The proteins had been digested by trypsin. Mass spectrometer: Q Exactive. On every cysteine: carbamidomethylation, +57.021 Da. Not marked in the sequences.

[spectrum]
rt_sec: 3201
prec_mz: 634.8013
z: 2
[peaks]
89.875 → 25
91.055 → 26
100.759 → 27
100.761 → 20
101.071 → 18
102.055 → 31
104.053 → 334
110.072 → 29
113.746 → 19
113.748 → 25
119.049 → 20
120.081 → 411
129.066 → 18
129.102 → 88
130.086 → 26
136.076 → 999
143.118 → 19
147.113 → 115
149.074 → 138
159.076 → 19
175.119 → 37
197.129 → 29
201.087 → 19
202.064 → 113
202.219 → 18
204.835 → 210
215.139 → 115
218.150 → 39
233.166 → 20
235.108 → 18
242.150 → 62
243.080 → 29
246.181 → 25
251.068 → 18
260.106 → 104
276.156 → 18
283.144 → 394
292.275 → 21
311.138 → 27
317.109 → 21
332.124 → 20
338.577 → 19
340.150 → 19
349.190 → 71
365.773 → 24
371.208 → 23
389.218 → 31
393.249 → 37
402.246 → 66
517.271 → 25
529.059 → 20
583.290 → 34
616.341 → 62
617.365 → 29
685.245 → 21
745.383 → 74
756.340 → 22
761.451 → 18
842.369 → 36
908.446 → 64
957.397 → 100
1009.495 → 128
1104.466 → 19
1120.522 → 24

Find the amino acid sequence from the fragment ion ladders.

Charge 2+ and m/z 634.8013 put the neutral mass of the precursor at 1267.588 Da.

With water plus a proton (19.018) as the starting point, the y ladder from the C-terminus reads:
y1 175.119: +156.101 = R
y3 402.246: +227.127 = a gap that could be A + R, or L/I + N, or Q + V
y4 517.271: +115.025 = D
y5 616.341: +99.070 = V
y6 745.383: +129.042 = E
y7 908.446: +163.063 = Y
y8 1009.495: +101.049 = T
The whole peptide (MH+) lies 259.10 above the last y ion, matching a gap that could be C(+57.02) + V, or M + Q

The steps fix [259.10 Da]TYEVD[227.127 Da]R, where a mass stands for residues that they leave open.

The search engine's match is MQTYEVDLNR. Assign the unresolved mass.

259.10: MQ, 259.099 by calculation
227.127: LN, 227.127 by calculation
Whole peptide: calculated 1267.587 Da, measured 1267.588.

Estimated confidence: 0.99
Fragment assignments: {"175.119": "y1", "402.246": "y3", "517.271": "y4", "616.341": "y5", "745.383": "y6", "908.446": "y7", "1009.495": "y8", "260.106": "b2", "1120.522": "y9-NH3", "243.080": "b2-NH3", "101.071": "imm. Q", "102.055": "imm. E", "104.053": "imm. M", "136.076": "imm. Y"}